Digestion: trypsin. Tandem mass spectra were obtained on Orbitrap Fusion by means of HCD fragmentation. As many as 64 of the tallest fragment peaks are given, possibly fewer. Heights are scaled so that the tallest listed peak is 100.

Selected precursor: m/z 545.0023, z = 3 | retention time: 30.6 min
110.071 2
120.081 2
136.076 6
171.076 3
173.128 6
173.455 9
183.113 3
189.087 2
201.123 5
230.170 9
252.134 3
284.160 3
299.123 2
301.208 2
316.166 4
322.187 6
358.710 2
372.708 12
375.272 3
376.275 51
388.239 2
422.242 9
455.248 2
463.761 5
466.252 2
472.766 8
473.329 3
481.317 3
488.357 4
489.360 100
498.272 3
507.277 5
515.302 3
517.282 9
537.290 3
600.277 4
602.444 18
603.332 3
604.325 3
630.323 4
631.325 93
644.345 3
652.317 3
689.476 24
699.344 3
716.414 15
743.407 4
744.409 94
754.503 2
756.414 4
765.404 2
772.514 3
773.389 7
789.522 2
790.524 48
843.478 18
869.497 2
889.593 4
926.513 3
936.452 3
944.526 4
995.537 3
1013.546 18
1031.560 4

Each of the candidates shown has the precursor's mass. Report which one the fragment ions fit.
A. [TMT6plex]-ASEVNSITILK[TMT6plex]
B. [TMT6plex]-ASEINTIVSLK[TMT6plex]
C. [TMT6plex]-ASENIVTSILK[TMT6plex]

Final answer: C, [TMT6plex]-ASENIVTSILK[TMT6plex]. Tally of matched b and y ions: 7 for A, 7 for B and 14 for C.

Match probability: 99%
Peak identities: 171.076 (internal TS-18), 173.128 (internal VT-28), 183.113 (internal VT-18), 189.087 (internal TS), 201.123 (internal VT), 230.170 (tag ion), 301.208 (b1), 376.275 (y1), 388.239 (b2), 489.360 (y2), 517.282 (b3), 602.444 (y3), 603.332 (a4), 631.325 (b4), 689.476 (y4), 716.414 (a5), 744.409 (b5), 772.514 (y5-18), 790.524 (y5), 843.478 (b6), 889.593 (y6), 926.513 (b7-18), 944.526 (b7), 1013.546 (b8-18), 1031.560 (b8)